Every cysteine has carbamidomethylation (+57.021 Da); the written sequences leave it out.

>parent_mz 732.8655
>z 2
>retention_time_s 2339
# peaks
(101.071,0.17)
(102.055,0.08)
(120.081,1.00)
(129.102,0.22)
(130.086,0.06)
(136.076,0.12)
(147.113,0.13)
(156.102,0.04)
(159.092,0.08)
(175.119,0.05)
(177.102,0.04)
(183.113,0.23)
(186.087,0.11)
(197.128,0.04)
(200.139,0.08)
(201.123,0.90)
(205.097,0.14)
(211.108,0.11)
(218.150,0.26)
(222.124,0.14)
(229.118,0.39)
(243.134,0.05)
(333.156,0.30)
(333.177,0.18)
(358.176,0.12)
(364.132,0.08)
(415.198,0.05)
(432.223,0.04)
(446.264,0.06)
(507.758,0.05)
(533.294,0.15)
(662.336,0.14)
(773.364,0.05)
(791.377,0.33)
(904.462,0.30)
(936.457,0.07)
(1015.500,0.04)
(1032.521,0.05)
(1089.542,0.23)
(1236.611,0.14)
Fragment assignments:
m/z 147.11: y1
m/z 218.15: y2
m/z 333.18: y3
m/z 446.26: y4
m/z 533.29: y5
m/z 662.34: y6
m/z 791.38: y7
m/z 904.46: y8
m/z 1032.52: y9
m/z 1089.54: y10
m/z 1236.61: y11
m/z 229.12: b2
m/z 129.10: y1-H2O
m/z 130.09: y1-NH3
m/z 200.14: y2-H2O
m/z 773.36: y7-H2O
m/z 1015.50: y9-NH3
m/z 507.76: y9-H2O 2+
m/z 211.11: b2-H2O
m/z 358.18: b3-H2O
m/z 415.20: b4-H2O
m/z 102.06: a1
m/z 201.12: a2
m/z 177.10: int(FG-CO)
m/z 186.09: int(GQ)
m/z 205.10: int(FG)
m/z 243.13: int(IE)
m/z 333.16: int(FGQ)
m/z 432.22: int(VFGQ)
m/z 101.07: imm(Q)
m/z 120.08: imm(F)
Rank 1: EVFGQIEESIDAK, almost certain, 99%
Mods: none | Chemical formula: C64H101N15O24 | Matched intensity: 87% | Backbone bonds with an ion: 11 of 12 | Organism: Acetivibrio thermocellus | Order not fixed by the main ion series: E1-V2

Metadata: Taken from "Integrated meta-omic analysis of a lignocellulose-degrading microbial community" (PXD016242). The sample: organism: SEM1b microbial consortium (Ruminiclostridium thermocellum, Coprothermobacter proteolyticus, Methanothermobacter thermautotrophicus and others); material: cells from culture; medium: spruce cellulose medium; time: 23 h. Digestion enzyme: trypsin. Acquisition details: instrument Q Exactive, fragmentation HCD.